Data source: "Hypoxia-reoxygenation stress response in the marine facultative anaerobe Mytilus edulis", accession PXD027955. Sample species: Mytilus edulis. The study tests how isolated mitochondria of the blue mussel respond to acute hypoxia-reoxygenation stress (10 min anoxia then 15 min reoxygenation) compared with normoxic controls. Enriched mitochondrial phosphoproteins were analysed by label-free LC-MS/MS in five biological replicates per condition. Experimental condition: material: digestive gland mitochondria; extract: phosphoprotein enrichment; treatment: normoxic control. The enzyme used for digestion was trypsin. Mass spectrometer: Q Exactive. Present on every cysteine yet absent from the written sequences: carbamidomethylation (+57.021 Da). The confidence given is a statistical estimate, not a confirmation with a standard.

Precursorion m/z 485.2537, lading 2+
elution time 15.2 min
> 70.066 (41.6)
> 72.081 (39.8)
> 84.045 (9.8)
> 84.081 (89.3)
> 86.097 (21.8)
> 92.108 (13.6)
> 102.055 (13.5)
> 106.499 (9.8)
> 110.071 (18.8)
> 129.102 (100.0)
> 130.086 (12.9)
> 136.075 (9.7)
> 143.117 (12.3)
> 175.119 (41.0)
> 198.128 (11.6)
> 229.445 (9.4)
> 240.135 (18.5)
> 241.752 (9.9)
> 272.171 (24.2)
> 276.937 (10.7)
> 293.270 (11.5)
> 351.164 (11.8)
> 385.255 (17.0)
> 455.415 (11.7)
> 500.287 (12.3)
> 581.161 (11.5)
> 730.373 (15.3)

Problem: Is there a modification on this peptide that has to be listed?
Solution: Yep: cyclisation to pyroglutamate on the N-terminus.

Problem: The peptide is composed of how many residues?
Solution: It contains 8 residues.

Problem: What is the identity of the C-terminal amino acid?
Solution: R, arginine.

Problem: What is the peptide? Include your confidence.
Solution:
1) (-17.03)-QKETDIPR - 99%

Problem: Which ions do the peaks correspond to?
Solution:
ion	m/z
imm P	70.066
a1	84.045
imm K-NH3	84.081
imm L/I	86.097
imm E	102.055
y1	175.119
b2	240.135
y2	272.171
b3-H2O	351.164
y3	385.255
y4	500.287
y6	730.373

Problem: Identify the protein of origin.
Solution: COX15 (MEDL_57111, A0A8S3UUY7), residues 227 to 234.

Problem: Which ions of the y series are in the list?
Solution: y1, y2, y3, y4 and y6.

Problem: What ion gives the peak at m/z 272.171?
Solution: m/z 272.171: y2, the last 2 residues (PR), charge 1+.